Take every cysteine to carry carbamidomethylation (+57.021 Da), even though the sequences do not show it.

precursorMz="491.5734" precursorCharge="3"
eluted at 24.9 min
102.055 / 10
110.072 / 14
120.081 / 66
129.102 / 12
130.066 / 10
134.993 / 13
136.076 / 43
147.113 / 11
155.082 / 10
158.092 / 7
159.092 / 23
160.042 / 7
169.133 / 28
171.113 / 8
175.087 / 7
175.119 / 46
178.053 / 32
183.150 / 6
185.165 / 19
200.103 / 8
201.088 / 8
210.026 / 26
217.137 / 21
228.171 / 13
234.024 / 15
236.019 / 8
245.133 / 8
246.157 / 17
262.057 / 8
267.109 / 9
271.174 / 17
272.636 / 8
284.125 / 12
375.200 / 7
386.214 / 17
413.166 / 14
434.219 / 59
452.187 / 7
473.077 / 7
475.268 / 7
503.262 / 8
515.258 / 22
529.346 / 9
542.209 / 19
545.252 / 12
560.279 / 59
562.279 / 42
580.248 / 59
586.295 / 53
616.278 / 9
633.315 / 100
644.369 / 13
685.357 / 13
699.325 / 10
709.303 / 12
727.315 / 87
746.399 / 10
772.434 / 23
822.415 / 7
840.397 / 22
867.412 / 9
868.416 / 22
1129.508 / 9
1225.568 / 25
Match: HEQGAGFIAQGMAR, 99%
Mods: none; Chemical formula: C62H97N21O19S; Theoretical neutral mass: 1471.6990 Da; Mass error: -0.4 ppm; Bond coverage: 9 of 13; Precursor neutral mass: 1471.698 Da; Residues whose order the peaks leave open: H1-E2, Q3-G4, A5-G6, G11-M12
Ion assignments: 175.119 [y1+] | 246.157 [y2+] | 434.219 [y4+] | 562.279 [y5+] | 633.315 [y6+] | 746.399 [y7+] | 267.109 [b2+] | 452.187 [b4+] | 580.248 [b6+] | 727.315 [b7+] | 840.397 [b8+] | 158.092 [y1-NH3+] | 545.252 [y5-NH3+] | 709.303 [b7-H2O+] | 699.325 [a7+] | 200.103 [int(AQ)] | 102.055 [E immonium] | 110.072 [H immonium] | 120.081 [F immonium]
Probably co-isolated: LMPGEEEVAENPR [z=3] - 245.133 [b2+] | 386.214 [y3+] | 515.258 [y4+] | 586.295 [y5+] | 1129.508 [y10+]

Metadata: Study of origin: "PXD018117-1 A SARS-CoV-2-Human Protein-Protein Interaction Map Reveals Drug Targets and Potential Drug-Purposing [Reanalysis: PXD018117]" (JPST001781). Cleavage enzyme: trypsin. Source instrument: Q Exactive Plus.